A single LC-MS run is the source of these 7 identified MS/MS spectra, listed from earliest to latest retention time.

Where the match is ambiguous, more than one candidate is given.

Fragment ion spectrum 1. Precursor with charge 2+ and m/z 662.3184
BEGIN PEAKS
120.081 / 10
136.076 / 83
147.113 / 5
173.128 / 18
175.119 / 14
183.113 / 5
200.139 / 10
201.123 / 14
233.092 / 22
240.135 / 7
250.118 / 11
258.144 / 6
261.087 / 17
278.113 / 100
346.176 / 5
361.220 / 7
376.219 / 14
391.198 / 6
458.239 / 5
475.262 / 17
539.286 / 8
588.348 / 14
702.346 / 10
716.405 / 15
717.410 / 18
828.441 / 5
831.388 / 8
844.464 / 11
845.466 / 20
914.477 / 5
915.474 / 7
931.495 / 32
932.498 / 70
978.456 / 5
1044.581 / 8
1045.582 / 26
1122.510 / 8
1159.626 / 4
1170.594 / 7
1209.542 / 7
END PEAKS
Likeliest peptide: LSGSFEYYTQK isolated at M+1 (near certain)
PTMs: none
Monoisotopic mass: 1321.6190 Da
Matched intensity: 31%
Protein: TonB-dependent receptor, plug (PBR_2272, D8DYL4)
Peak annotations:
- imm(F), 120.08
- imm(Y), 136.08
- y1, 147.11
- a2, 173.13
- b2-H2O, 183.11
- b2, 201.12
- b3-H2O, 240.14
- b3, 258.14
- y3, 376.22
- y4, 539.29
- y5, 702.35
- y6, 831.39
- y7, 978.46
- y9, 1122.51
- y10, 1209.54

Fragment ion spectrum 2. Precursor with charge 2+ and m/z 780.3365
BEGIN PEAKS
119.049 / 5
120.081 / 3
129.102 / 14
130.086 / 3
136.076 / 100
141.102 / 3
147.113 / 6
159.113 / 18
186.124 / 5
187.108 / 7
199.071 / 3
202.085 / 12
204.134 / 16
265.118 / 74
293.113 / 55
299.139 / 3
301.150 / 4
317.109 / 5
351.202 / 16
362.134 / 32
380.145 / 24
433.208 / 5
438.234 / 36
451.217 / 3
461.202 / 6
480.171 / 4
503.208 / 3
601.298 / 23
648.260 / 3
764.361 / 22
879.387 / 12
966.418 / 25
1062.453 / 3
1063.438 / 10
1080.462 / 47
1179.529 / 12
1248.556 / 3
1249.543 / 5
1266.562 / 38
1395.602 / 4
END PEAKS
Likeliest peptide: YESVNSDYYSFGK isolated at M+1 (near certain)
PTMs: none
Monoisotopic mass: 1557.6624 Da
Matched intensity: 91%
Protein: Outer membrane protein beta-barrel domain-containing protein (PBR_0904, D8DVA4)
Peak annotations:
- imm(F), 120.08
- y1-H2O, 129.10
- y1-NH3, 130.09
- imm(Y), 136.08
- y1, 147.11
- y2-H2O, 186.12
- y2-NH3, 187.11
- y2, 204.13
- a2, 265.12
- b2, 293.11
- internal SVN, 301.15
- internal NSD, 317.11
- y3, 351.20
- b3-H2O, 362.13
- b3, 380.15
- y4, 438.23
- b4-H2O, 461.20
- internal NSDY, 480.17
- y5, 601.30
- y6, 764.36
- y7, 879.39
- y8, 966.42
- y9-H2O, 1062.45
- y9-NH3, 1063.44
- y9, 1080.46
- y10, 1179.53
- y11-H2O, 1248.56
- y11-NH3, 1249.54
- y11, 1266.56
- y12, 1395.60

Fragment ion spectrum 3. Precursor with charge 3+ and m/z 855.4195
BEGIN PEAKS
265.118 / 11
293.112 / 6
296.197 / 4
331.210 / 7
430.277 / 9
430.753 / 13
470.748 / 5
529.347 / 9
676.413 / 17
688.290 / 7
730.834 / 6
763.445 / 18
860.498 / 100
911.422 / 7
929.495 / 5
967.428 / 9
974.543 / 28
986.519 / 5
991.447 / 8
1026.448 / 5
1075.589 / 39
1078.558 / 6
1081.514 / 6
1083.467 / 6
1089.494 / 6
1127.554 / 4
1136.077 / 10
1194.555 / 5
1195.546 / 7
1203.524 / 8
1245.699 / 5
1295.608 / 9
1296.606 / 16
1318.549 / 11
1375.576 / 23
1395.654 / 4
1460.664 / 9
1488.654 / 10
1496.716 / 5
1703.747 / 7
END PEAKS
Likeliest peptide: YEDGQLREPDDGITNPSFVVGVR isolated at M+1 (near certain)
PTMs: none
Monoisotopic mass: 2562.2350 Da
Matched intensity: 77%
Protein: Uncharacterized protein (PBR_0101, D8E0Q1)
Peak annotations:
- a2, 265.12
- b2, 293.11
- y3, 331.21
- y4, 430.28
- y8 2+, 430.75
- y5, 529.35
- y6, 676.41
- b12 2+, 688.29
- y7, 763.45
- y8, 860.50
- y9, 974.54
- b8, 991.45
- y10, 1075.59
- y20 2+, 1078.56
- y21-NH3 2+, 1127.55
- y21 2+, 1136.08
- b10, 1203.52
- y12, 1245.70
- b11, 1318.55
- b12, 1375.58
- a13, 1460.66
- b13, 1488.65
- b15, 1703.75

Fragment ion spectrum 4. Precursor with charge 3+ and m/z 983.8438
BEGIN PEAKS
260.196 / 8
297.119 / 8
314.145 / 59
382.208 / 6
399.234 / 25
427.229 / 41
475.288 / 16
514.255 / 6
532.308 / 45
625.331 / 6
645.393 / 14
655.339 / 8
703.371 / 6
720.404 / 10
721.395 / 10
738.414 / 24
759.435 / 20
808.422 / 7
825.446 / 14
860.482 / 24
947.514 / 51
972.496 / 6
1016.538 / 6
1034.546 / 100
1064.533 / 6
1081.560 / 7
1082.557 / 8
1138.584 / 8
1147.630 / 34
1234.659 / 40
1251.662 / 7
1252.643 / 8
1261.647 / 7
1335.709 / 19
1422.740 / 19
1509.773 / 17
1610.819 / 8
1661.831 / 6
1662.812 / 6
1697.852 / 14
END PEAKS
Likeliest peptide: AQNLPTISANAGLSTSSTSLSSTNIGSQLK isolated at M+1 (near certain)
PTMs: none
Monoisotopic mass: 2947.5098 Da
Matched intensity: 93%
Protein: Outer membrane efflux protein (PBR_0522, D8DYZ4)
Peak annotations:
- y2, 260.20
- b3-NH3, 297.12
- b3, 314.15
- a4, 399.23
- b4, 427.23
- y4, 475.29
- y5, 532.31
- b6, 625.33
- y6, 645.39
- b7-H2O, 720.40
- b7, 738.41
- y7, 759.44
- b8-NH3, 808.42
- b8, 825.45
- y8, 860.48
- y9, 947.51
- y10-H2O, 1016.54
- y10, 1034.55
- b11-NH3, 1064.53
- b11, 1081.56
- b11 13C, 1082.56
- b12, 1138.58
- y11, 1147.63
- y12, 1234.66
- b13, 1251.66
- y26-H2O 2+, 1252.64
- y26 2+, 1261.65
- y13, 1335.71
- y14, 1422.74
- y15, 1509.77
- y16, 1610.82
- y17, 1697.85

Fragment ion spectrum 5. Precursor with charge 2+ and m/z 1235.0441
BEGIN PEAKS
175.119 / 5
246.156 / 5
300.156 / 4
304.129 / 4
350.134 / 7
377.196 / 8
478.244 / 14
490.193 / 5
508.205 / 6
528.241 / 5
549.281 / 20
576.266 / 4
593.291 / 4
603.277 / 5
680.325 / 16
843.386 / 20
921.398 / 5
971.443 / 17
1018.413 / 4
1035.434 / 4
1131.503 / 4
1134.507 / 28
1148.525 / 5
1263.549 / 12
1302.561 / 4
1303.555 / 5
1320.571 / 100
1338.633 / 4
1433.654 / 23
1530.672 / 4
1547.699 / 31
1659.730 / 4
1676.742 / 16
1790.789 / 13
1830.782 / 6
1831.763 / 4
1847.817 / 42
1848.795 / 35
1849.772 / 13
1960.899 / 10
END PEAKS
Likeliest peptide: ASYGELGNENIGEYQYMATMAR isolated at M+1 (near certain)
PTMs: none
Monoisotopic mass: 2467.0784 Da
Matched intensity: 86%
Protein: TonB-dependent outer membrane receptor (PBR_0340, D8DXZ1)
Peak annotations:
- y1, 175.12
- y2, 246.16
- internal GEL, 300.16
- b3-H2O, 304.13
- internal YGE, 350.13
- y3, 377.20
- y4, 478.24
- b5-H2O, 490.19
- b5, 508.21
- y5, 549.28
- b6-H2O, 603.28
- y6, 680.33
- y7, 843.39
- b9, 921.40
- y8, 971.44
- b10-NH3, 1018.41
- b10, 1035.43
- b11-NH3, 1131.50
- y9, 1134.51
- b11, 1148.53
- y10, 1263.55
- y11-H2O, 1302.56
- y11-NH3, 1303.56
- y11, 1320.57
- y12, 1433.65
- y13-NH3, 1530.67
- y13, 1547.70
- y14, 1676.74
- y15, 1790.79
- y16-NH3, 1830.78
- y16, 1847.82
- y17, 1960.90

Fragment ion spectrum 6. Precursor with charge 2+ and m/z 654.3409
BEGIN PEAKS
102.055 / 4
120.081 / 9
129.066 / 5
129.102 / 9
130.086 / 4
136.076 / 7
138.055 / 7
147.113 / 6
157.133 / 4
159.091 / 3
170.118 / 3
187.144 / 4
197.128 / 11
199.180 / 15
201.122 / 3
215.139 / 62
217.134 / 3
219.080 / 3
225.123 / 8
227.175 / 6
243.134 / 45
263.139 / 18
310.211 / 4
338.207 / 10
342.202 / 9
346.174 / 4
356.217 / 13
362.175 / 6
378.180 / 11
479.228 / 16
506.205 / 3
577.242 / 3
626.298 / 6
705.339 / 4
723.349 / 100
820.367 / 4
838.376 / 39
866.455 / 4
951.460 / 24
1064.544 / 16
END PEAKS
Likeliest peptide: EIIIDPFTC[Carbamidomethyl]AK isolated at M+1 (near certain)
PTMs: carbamidomethylation on C9
Monoisotopic mass: 1305.6639 Da
Matched intensity: 85%
Protein: Uncharacterized protein (PBR_0950, D8DTZ4)
Peak annotations:
- a1, 102.06
- imm(F), 120.08
- y1-H2O, 129.10
- y1-NH3, 130.09
- y1, 147.11
- internal II-CO, 199.18
- y2-NH3, 201.12
- a2, 215.14
- b2-H2O, 225.12
- internal II, 227.18
- b2, 243.13
- b3-H2O, 338.21
- internal IID, 342.20
- internal PFT, 346.17
- b3, 356.22
- y6 2+, 362.18
- y3, 378.18
- y4, 479.23
- internal PFTC[Carbamidomethyl], 506.21
- internal PFTC[Carbamidomethyl]A, 577.24
- y5, 626.30
- y6-H2O, 705.34
- y6, 723.35
- y7-H2O, 820.37
- y7, 838.38
- y8, 951.46
- y9, 1064.54

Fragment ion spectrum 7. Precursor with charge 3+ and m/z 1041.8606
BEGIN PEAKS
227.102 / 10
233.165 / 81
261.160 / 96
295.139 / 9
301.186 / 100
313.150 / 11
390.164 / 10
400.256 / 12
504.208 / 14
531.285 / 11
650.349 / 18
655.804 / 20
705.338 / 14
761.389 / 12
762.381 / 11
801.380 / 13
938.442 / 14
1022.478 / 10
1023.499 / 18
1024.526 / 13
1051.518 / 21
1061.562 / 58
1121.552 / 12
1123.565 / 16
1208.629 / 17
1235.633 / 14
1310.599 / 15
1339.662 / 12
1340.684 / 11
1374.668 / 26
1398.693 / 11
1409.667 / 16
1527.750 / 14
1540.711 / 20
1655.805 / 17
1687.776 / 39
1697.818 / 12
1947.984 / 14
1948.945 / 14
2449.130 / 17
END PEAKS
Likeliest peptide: LFIPEYNPTVHISGDVMFPNTVSYVPGK isolated at M+2 (very likely)
PTMs: none
Monoisotopic mass: 3120.5630 Da
Matched intensity: 57%
Protein: Putative polysaccharide biosynthesis protein (PBR_2420, D8DUM1)
Peak annotations:
- internal PE, 227.10
- a2, 233.17
- b2, 261.16
- internal NPT-H2O, 295.14
- y3, 301.19
- internal NPT, 313.15
- internal PEY, 390.16
- y4, 400.26
- internal PEYN, 504.21
- y10 2+, 531.29
- y6, 650.35
- y10, 1061.56
- y11, 1208.63
- y12, 1339.66
- y25 2+, 1374.67
- y16, 1697.82

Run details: Origin (species): Segatella baroniae B14. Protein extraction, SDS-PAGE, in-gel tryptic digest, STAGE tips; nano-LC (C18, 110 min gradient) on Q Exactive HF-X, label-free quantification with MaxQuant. For digestion, trypsin was used. For these spectra the fragmentation method was HCD.